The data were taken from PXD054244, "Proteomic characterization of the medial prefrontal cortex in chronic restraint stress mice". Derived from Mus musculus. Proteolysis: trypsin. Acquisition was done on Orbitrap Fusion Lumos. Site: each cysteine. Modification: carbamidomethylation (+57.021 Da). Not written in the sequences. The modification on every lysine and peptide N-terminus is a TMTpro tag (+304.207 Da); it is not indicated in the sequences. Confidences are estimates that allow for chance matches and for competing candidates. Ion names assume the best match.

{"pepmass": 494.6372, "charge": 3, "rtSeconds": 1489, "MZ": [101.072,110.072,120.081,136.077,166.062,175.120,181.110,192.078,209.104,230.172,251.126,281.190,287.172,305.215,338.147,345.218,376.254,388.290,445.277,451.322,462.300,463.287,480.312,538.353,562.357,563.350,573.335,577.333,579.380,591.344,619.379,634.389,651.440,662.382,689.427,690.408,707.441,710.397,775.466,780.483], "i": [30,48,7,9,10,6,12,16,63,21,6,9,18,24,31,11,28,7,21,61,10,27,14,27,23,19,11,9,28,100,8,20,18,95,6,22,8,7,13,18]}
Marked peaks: 451.322 -> y1 +K, 579.380 -> y2 +Q, 707.441 -> y3 +Q, 376.254 -> b1 +A, 463.287 -> b2 +S, 591.344 -> b3 +Q, 662.382 -> b4 +A, 775.466 -> b5 +L, 562.357 -> y2-NH3, 689.427 -> y3-H2O, 690.408 -> y3-NH3, 445.277 -> b2-H2O, 573.335 -> b3-H2O, 563.350 -> a3, 634.389 -> a4, 101.072 -> immonium Q, 305.215 -> cleaved tag
Interpretation: ASQALQQK
Estimated confidence: 99%
Modified residues: only the fixed ones | Monoisotopic mass: 1480.8859 Da | Backbone bonds with an ion: 7 of 7 | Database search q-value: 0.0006 | Protein match: SEC14 domain and spectrin repeat-containing protein 1 (Sestd1, Q80UK0) | Location: 308-315 | Species: Mus musculus | Observed mass: 1480.890 Da